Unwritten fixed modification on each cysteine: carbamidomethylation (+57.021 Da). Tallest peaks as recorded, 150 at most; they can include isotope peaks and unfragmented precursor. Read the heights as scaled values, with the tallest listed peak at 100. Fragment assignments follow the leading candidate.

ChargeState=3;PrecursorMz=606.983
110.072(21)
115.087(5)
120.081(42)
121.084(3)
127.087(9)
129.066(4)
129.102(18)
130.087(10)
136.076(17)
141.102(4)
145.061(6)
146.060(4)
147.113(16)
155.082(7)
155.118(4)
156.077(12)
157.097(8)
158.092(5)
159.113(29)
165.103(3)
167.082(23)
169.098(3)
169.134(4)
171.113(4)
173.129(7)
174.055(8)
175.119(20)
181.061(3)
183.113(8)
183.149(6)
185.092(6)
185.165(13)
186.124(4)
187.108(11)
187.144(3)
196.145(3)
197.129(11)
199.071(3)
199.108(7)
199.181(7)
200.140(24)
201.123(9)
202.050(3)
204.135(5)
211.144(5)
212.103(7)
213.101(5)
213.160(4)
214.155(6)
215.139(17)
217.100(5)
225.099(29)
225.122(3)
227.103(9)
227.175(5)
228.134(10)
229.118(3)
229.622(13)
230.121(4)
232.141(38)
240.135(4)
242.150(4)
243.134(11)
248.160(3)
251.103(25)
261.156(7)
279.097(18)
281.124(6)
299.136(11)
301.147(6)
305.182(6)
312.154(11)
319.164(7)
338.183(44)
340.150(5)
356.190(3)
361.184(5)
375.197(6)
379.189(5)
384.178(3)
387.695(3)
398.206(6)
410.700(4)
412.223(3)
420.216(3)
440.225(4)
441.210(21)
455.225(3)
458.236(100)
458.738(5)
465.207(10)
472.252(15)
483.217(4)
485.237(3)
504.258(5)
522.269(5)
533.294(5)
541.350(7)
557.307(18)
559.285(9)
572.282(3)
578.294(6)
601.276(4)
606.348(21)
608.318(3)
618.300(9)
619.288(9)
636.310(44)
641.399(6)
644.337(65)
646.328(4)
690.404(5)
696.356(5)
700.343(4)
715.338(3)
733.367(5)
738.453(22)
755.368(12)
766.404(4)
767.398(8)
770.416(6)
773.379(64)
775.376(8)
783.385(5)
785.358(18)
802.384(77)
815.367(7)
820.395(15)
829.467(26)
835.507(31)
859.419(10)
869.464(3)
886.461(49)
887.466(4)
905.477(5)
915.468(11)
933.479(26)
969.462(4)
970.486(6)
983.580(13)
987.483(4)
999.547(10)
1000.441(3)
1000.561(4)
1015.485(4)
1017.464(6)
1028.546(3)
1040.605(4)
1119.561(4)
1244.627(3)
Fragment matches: y1 +R at 175.119, y2 +G at 232.141, y3 +E at 361.184, y4 +P at 458.236, y4++ at 229.622, y5 +V at 557.307, y6 +S at 644.337, y7 +E at 773.379, y8 +L at 886.461, y9 +L at 999.547, b2 +SH at 225.099, b3 +L at 338.183, b5 +PS at 522.269, b6 +N at 636.310, b7 +P at 733.367, b8 +S at 820.395, b8++ at 410.700, b9 +L at 933.479, y1-NH3 at 158.092, y4-H2O at 440.225, y4-NH3 at 441.210, y7-H2O at 755.368, b5-H2O at 504.258, b6-H2O at 618.300, b6-NH3 at 619.288, b8-H2O at 802.384, b9-H2O at 915.468, b10-H2O at 1028.546, b12-H2O at 1244.627, a6 at 608.318, PS-CO internal at 157.097, SV-CO internal at 159.113, PS-H2O internal at 167.082, SV-H2O internal at 169.098, VP-CO internal at 169.134, SL-CO internal at 173.129, SL-H2O internal at 183.113, LP-CO internal at 183.149, PS internal at 185.092, SV internal at 187.108, VP internal at 197.129, PE-CO internal at 199.108, LL-CO internal at 199.181, SL internal at 201.123, LP internal at 211.144, NP internal at 212.103, LE-CO internal at 215.139, LE-H2O internal at 225.122, PE internal at 227.103, LL internal at 227.175, LE internal at 243.134, PSN-H2O internal at 281.124, PSN internal at 299.136, PSNPS internal at 483.217, immonium H at 110.072, y4++ isotope at 230.121, y8 isotope at 887.466
Likeliest peptide: SHLPSNPSLLESVPEGR 99%
Chemical formula: C78H127N23O27
Calculated mass: 1817.9272 Da
Explained intensity: 57%
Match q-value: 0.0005
Observed mass: 1817.927 Da
Order not shown by the fragments: S1-H2, P4-S5

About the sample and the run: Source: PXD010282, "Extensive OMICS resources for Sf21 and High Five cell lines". Organisms in this study: Spodoptera frugiperda and Trichoplusia ni. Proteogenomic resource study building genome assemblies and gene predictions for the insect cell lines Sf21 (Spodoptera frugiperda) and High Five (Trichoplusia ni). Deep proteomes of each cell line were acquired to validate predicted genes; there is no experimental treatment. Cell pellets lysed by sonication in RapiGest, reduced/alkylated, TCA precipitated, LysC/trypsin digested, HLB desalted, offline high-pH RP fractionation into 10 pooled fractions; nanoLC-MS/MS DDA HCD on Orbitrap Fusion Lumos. Experimental condition: strain: Sf21; material: cells; extract: tryptic peptides, high pH reversed-phase prefractionated; method: MaxQuant Andromeda peak list, HCD FTMS. Protease used: trypsin. Multiply charged fragments may be listed at their singly charged m/z, since the data were charge-deconvoluted.